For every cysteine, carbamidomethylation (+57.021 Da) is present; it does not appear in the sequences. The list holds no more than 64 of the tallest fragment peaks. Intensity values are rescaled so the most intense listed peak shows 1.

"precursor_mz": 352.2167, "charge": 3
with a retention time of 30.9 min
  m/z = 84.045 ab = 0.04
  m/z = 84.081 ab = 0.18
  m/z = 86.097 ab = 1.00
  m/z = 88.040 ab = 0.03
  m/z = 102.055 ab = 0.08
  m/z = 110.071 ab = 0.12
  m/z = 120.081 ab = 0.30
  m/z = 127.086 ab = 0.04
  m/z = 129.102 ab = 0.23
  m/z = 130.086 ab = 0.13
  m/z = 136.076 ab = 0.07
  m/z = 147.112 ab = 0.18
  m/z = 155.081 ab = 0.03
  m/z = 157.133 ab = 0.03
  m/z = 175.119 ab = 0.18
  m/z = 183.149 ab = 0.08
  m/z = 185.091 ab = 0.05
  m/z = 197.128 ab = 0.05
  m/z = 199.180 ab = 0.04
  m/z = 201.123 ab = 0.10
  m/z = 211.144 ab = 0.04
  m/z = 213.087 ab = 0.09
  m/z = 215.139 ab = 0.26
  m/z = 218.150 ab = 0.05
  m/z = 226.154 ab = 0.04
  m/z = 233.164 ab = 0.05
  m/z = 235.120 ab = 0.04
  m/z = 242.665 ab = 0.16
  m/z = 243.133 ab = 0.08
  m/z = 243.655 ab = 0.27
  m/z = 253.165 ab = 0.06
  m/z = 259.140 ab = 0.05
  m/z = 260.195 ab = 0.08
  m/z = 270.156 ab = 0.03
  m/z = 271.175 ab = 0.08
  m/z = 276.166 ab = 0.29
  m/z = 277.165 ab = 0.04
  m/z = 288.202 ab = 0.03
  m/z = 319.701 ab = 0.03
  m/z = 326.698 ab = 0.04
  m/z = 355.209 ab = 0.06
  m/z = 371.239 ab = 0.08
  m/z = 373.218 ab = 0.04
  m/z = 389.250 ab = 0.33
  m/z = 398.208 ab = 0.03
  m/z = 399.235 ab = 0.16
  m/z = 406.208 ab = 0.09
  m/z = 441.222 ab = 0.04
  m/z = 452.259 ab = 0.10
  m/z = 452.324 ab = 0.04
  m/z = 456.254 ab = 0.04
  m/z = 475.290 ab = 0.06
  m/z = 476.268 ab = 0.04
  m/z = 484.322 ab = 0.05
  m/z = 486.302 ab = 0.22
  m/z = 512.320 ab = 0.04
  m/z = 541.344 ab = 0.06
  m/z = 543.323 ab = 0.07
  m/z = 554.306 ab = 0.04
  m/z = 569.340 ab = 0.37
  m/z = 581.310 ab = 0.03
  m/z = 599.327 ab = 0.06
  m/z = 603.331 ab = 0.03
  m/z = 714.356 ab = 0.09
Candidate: LRELGPITR (0.99)
Formula: C46H83N15O13 | Calculated monoisotopic mass: 1053.6295 Da | Precursor error: -1.1 ppm | Explained intensity: 58% | Bond coverage: 6 of 8 | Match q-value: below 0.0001 | From protein: Lamin-B receptor (A0A7M7QEI7) | Position in protein: 141-149 | Neutral mass: 1053.628 Da | Residues whose order the peaks leave open: L1-E3
Annotation: {"L/I immonium": 86.10, "b5": 569.34, "y3": 389.25, "y2": 276.17, "y4^2": 243.66, "internal IT": 215.14, "y4": 486.30, "y1": 175.12, "b3": 399.24, "internal EL": 243.13, "internal PI-CO": 183.15, "E immonium": 102.06, "a3": 371.24, "y5": 543.32, "a5": 541.34, "b2-NH3": 253.17, "y2-NH3": 259.14, "internal IT-H2O": 197.13, "a4": 484.32, "internal RELG": 456.25, "E-H2O immonium": 84.05, "b4": 512.32, "internal PI": 211.14, "b2-NH3^2": 127.09, "y6-H2O^2": 319.70, "internal GP": 155.08}

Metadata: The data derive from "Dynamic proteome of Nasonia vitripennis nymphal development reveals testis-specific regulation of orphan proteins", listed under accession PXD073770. The sample was prepared from Nasonia vitripennis. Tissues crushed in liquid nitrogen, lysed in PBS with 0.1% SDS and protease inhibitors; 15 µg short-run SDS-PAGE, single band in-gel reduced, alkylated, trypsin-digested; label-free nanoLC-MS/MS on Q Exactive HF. The peptides come from proteins digested with trypsin. Spectrometer: Q Exactive HF.